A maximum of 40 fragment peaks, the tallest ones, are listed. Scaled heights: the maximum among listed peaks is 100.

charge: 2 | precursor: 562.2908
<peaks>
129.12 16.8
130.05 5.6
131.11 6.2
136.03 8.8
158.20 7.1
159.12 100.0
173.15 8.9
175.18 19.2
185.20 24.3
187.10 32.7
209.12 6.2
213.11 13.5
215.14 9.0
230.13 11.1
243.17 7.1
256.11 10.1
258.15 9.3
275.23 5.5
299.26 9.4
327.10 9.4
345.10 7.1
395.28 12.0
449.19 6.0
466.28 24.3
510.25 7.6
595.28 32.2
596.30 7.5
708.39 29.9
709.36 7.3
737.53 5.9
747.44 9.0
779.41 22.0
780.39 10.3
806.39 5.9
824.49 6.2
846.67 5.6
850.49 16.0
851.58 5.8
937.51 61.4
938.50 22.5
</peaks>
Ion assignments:
175.18 y1
395.28 y3
466.28 y4
595.28 y5
708.39 y6
779.41 y7
850.49 y8
937.51 y9
187.10 b2
345.10 b4
158.20 y1-NH3
449.19 y4-NH3
256.11 b3-H2O
327.10 b4-H2O
159.12 a2
136.03 immonium Y
596.30 y5 iso1
709.36 y6 iso1
780.39 y7 iso1
851.58 y8 iso1
938.50 y9 iso1
Proposed peptides:
1. SVSAALEAGYR (0.99)
Calculated mass: 1122.5669 Da; Backbone bonds with an ion: 8 of 10; Species: Mycolicibacterium smegmatis; Observed mass: 1122.567 Da

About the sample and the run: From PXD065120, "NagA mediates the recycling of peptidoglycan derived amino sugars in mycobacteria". This sample is of Mycolicibacterium smegmatis origin. Sample conditions: material: whole cells; medium: Middlebrook 7H9; time: mid-exponential phase (OD600 0.8); genotype: nagA deletion mutant. Protease: trypsin. The mass spectrometer was Orbitrap Fusion. Fragment masses are of low resolution, good to about 0.5 m/z.